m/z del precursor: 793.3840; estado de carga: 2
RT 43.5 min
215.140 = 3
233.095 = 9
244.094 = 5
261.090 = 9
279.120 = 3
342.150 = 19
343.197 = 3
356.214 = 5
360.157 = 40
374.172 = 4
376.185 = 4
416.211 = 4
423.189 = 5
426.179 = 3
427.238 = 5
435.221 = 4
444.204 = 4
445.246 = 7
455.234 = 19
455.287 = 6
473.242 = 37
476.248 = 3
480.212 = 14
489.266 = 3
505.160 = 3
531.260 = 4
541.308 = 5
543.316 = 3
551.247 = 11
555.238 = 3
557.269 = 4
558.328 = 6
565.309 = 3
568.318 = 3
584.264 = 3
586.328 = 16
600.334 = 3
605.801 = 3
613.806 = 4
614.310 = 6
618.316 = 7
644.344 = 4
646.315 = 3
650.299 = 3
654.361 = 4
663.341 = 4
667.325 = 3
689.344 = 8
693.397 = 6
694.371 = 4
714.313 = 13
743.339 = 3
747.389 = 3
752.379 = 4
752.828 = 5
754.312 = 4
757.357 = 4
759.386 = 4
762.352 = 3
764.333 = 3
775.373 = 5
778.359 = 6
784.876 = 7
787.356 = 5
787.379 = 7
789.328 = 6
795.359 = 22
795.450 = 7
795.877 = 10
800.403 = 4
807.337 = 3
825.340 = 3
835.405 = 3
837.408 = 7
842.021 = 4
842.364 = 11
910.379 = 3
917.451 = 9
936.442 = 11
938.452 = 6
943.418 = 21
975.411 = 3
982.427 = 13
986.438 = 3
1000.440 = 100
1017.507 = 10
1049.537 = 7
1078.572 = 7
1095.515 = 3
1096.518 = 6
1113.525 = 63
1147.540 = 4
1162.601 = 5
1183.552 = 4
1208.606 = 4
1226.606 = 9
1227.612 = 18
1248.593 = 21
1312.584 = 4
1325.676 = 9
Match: EMVILGTQYAGEM(+15.99)K, 0.99
Elemental formula: C68H112N16O23S2
Calculated mass: 1584.7528 Da
Explained intensity: 59%
Cleavages seen: 10 of 13
Annotated peaks: 1000.440 y9; 1113.525 y10; 360.157 b3; 473.242 b4; 943.418 y8; 455.234 b4-H2O; 342.150 b3-H2O; 586.328 b5; 480.212 y4; 714.313 y6; 982.427 y9-H2O; 936.442 y9-CH4SO; 842.364 y7; 551.247 y5; 1017.507 b9-H2O; 1226.606 y11; 261.090 b2; 1325.676 y12; 233.095 a2; 784.876 parent-NH3++; 445.246 a4; 558.328 a5; 614.310 y11++ isotope; 1162.601 y11-CH4SO; 423.189 y3; 663.341 y12++; 416.211 y4-CH4SO; 557.269 y10++; 613.806 y11++; 1208.606 y11-H2O; 1095.515 y10-H2O; 825.340 y7-NH3; 568.318 b5-H2O

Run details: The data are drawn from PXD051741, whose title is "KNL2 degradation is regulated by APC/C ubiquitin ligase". The sample under study is from Arabidopsis thaliana. Recorded for this sample: extract: IgG bead affinity purification, in-gel tryptic digest. Proteins were proteolysed with trypsin. MS/MS acquired on maXis.